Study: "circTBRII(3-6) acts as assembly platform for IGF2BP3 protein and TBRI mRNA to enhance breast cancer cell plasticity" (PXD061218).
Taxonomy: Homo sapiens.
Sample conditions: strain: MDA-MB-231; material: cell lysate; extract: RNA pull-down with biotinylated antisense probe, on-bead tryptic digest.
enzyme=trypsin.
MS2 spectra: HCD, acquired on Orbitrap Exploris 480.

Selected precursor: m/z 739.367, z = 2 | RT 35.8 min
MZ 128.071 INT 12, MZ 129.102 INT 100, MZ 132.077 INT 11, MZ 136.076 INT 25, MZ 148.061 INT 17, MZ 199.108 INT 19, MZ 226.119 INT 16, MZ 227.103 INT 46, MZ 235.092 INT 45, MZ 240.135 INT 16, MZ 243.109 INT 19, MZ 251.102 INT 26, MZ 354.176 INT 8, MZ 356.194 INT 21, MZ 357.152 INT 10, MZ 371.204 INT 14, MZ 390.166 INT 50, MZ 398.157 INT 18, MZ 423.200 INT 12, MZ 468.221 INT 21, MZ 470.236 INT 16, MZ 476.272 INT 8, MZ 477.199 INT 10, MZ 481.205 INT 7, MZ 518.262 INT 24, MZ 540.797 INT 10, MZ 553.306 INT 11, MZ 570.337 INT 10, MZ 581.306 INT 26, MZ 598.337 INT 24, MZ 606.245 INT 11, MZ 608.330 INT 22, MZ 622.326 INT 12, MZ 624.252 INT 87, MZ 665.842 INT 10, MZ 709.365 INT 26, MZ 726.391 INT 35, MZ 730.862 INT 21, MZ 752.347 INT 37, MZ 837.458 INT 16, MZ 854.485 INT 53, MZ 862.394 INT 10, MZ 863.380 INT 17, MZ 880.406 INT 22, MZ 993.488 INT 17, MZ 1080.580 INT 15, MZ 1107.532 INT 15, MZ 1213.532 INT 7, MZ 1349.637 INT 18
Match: KNQNIQKPEYSE - very high, 99%
PTMs: none
Calculated monoisotopic mass: 1476.7209 Da
Explained intensity: 82%
Bond coverage: 10 of 11
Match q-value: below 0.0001
Protein: Mitochondrial genome maintenance exonuclease 1 (MGME1, Q9BQP7)
Location: 333-344
Taxon: Homo sapiens
Assigned peaks: 148.06 [y1], 235.09 [y2], 398.16 [y3], 624.25 [y5], 752.35 [y6], 880.41 [y7], 993.49 [y8], 1107.53 [y9], 1349.64 [y11], 371.20 [b3], 598.34 [b5], 726.39 [b6], 854.49 [b7], 476.27 [b8^2], 1080.58 [b9], 540.80 [b9^2], 622.33 [b10^2], 665.84 [b11^2], 606.25 [y5-H2O], 862.39 [y7-H2O], 863.38 [y7-NH3], 226.12 [b2-NH3], 354.18 [b3-NH3], 468.22 [b4-NH3], 581.31 [b5-NH3], 709.37 [b6-NH3], 837.46 [b7-NH3], 570.34 [a5], 730.86 [parent-NH3^2], 199.11 [int. PE-CO], 227.10 [int. PE], 243.11 [int. NQ], 251.10 [int. YS], 356.19 [int. QNI], 357.15 [int. NQN], 390.17 [int. PEY], 470.24 [int. NQNI], 477.20 [int. PEYS], 518.26 [int. KPEY], 136.08 [Imm-Y]